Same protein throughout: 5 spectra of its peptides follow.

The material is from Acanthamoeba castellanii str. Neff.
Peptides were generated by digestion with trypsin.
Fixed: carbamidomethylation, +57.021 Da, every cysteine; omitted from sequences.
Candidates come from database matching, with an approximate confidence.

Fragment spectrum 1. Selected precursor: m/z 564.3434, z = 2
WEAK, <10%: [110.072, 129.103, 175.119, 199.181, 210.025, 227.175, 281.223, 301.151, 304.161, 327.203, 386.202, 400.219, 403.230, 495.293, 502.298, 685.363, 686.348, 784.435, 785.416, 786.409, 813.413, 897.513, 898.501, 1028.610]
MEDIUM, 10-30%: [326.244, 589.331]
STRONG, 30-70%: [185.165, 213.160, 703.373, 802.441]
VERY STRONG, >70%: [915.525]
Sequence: VIIVNSVVER (confidence 0.99)
Fragment annotation: y1 (175.119), a2 (185.165), internal-II-CO (199.181), b2 (213.160), internal-II (227.175), internal-VNS (301.151), y2 (304.161), b3 (326.244), internal-IVN (327.203), y3-NH3 (386.202), internal-VNSV (400.219), y3 (403.230), y4 (502.298), y5 (589.331), y6-H2O (685.363), y6-NH3 (686.348), y6 (703.373), y7-H2O (784.435), y7-NH3 (785.416), y7 (802.441), y8-H2O (897.513), y8-NH3 (898.501), y8 (915.525), y9 (1028.610)

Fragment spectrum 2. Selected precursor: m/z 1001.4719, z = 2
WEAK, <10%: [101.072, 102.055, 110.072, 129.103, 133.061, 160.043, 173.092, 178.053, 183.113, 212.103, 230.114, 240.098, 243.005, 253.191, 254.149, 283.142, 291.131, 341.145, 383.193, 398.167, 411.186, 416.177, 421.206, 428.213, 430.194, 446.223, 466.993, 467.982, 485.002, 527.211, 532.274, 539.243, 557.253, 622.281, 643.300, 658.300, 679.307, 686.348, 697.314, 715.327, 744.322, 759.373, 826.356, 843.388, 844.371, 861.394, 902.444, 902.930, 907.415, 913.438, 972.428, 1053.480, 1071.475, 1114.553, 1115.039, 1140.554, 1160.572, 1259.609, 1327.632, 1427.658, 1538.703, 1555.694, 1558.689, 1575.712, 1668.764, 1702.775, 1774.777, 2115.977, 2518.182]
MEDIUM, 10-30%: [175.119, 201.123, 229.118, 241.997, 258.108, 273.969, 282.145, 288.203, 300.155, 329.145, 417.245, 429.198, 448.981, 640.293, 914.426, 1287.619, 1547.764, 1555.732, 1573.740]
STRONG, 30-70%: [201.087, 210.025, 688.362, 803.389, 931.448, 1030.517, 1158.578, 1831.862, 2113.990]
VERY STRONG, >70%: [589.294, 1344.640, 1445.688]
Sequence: EVAEQTGEQVQDVGDELR (confidence 0.99)
Fragment annotation: imm. Q (101.072), a1 (102.055), internal-AE-CO (173.092), y1 (175.119), internal-AE (201.087), a2 (201.123), internal-QT-H2O (212.103), b2 (229.118), internal-QT (230.114), internal-EQ-H2O (240.098), internal-EQ (258.108), b3-H2O (282.145), y2 (288.203), b3 (300.155), internal-AEQ (329.145), b4-H2O (411.186), internal-EQTG (416.177), y3 (417.245), internal-VAEQ (428.213), b4 (429.198), internal-AEQT (430.194), y4 (532.274), b5-H2O (539.243), b5 (557.253), y5 (589.294), b6-H2O (640.293), b6 (658.300), y6 (688.362), b7-H2O (697.314), b7 (715.327), y7 (803.389), b8-H2O (826.356), y15-NH3++ (843.388), b8 (844.371), y8-H2O (913.438), y8-NH3 (914.426), y8 (931.448), b9 (972.428), y9 (1030.517), b10-H2O (1053.480), y10 (1158.578), y11 (1287.619), y12 (1344.640), y13 (1445.688), y14-H2O (1555.732), y14 (1573.740), y15 (1702.775)

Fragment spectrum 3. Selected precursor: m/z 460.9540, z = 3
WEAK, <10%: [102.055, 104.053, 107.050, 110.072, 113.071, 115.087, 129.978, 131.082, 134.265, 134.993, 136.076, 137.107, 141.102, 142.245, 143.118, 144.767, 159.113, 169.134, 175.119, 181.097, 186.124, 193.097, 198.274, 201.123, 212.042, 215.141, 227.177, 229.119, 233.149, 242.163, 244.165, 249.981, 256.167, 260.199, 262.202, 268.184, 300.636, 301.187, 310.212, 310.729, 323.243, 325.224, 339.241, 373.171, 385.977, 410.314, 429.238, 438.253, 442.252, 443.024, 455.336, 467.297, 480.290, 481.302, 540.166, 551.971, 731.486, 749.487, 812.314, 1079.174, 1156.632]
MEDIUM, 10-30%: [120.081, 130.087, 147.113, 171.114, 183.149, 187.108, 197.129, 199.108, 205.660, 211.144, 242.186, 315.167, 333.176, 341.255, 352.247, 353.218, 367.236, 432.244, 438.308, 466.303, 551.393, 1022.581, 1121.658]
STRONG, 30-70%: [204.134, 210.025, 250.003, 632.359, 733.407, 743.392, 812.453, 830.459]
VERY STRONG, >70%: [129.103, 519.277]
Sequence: LKVPLPTISVEGK (confidence 0.99)
Fragment annotation: imm. E (102.055), y1-H2O (129.103), y1-NH3 (130.087), y1 (147.113), internal-VP-CO (169.134), internal-PT-CO (171.114), internal-PT-H2O (181.097), y2-H2O (186.124), y2-NH3 (187.108), internal-VP (197.129), internal-PT (199.108), internal-IS (201.123), y2 (204.134), b4-NH3++ (211.144), internal-VE (229.119), b2 (242.186), internal-VPL (310.212), y3-H2O (315.167), b3-H2O (323.243), internal-KVP (325.224), y3 (333.176), b3 (341.255), internal-SVEG (373.171), a4 (410.314), y4 (432.244), b4 (438.308), b9-H2O++ (466.303), y5 (519.277), b5 (551.393), y6 (632.359), b7-H2O (731.486), y7 (733.407), b7 (749.487), y8-H2O (812.453), y8 (830.459), y10-H2O (1022.581), y11-H2O (1121.658)

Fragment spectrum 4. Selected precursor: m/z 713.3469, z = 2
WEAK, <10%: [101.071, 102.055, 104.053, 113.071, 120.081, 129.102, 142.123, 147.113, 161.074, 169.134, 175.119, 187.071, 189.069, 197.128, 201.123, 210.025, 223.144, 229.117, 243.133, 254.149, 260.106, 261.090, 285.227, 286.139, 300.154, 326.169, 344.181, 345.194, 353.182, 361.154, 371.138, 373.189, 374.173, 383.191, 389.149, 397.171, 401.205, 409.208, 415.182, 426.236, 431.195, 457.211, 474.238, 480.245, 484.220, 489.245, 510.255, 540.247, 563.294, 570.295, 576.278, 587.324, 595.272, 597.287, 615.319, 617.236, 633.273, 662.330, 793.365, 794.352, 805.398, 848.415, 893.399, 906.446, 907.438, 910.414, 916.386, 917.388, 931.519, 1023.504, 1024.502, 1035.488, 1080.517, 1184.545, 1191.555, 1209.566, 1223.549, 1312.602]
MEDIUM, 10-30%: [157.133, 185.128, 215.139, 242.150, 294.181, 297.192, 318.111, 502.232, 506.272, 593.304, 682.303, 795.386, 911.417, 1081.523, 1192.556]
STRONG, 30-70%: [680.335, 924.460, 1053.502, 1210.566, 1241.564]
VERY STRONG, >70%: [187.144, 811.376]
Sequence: LAGMEIMSSPSFR (confidence 0.99)
Fragment annotation: imm. E (102.055), imm. M (104.053), imm. F (120.081), a2 (157.133), internal-GM-CO (161.074), y1 (175.119), b2 (185.128), internal-GM (189.069), internal-EI-CO (215.139), b3 (242.150), internal-EI (243.133), internal-AGM (260.106), internal-ME (261.090), internal-GME (318.111), a4 (345.194), b4 (373.189), internal-MEI (374.173), internal-AGME (389.149), internal-GMEI (431.195), a5 (474.238), b5-H2O (484.220), y4-NH3 (489.245), b5 (502.232), y4 (506.272), y5-NH3 (576.278), a6 (587.324), y5 (593.304), b6 (615.319), y6-H2O (662.330), y6 (680.335), y7-H2O (793.365), y7-NH3 (794.352), y7 (811.376), y8-H2O (906.446), y8-NH3 (907.438), y8 (924.460), y9-H2O (1035.488), y9 (1053.502), y10 (1184.545), y11-H2O (1223.549), y11 (1241.564), y12 (1312.602)

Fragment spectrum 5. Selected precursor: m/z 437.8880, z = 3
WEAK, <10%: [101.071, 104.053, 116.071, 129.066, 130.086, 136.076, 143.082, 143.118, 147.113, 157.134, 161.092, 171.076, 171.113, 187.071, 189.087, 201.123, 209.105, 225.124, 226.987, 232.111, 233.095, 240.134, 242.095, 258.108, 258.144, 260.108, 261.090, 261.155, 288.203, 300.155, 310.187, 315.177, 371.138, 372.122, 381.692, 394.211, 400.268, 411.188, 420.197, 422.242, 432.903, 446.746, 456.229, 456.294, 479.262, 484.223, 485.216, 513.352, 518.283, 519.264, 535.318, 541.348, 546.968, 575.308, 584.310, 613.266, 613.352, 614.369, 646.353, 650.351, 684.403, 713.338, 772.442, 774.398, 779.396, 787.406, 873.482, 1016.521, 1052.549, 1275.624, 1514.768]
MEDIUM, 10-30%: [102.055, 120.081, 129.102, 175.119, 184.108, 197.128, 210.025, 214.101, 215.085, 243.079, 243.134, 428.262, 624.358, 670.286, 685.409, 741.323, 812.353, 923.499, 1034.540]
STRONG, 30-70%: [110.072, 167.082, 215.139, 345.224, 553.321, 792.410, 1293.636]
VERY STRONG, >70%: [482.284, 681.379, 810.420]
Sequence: QMEIEGAAHGLR (confidence 0.99)
Fragment annotation: a1 (101.071), imm. E (102.055), imm. M (104.053), imm. H (110.072), internal-GA (129.066), internal-AA (143.082), internal-GL-CO (143.118), internal-GL (171.113), y1 (175.119), internal-EG (187.071), internal-AH (209.105), internal-EI-CO (215.139), internal-EI-H2O (225.124), a2 (232.111), internal-ME-CO (233.095), b2-H2O (242.095), b2-NH3 (243.079), internal-EI (243.134), internal-EGA (258.108), b2 (260.108), internal-ME (261.090), y2 (288.203), internal-IEG (300.155), y3 (345.224), b3-H2O (371.138), b3-NH3 (372.122), y4 (482.284), b9++ (484.223), y5 (553.321), b5-H2O (613.266), y6 (624.358), b6-H2O (670.286), y7 (681.379), b7-H2O (741.323), y8-H2O (792.410), y8 (810.420), y9 (923.499), y10-H2O (1034.540), y10 (1052.549)

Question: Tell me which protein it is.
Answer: HAM1-like N-terminal domain-containing protein (ACA1_113500, L8H497).

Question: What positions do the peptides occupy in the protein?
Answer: LAGMEIMSSPSFR (113-125), EVAEQTGEQVQDVGDELR (305-322), VIIVNSVVER (469-478), LKVPLPTISVEGK (479-491), QMEIEGAAHGLR (526-537).

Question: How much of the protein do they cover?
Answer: Of 685 residues, they cover 66 (10%).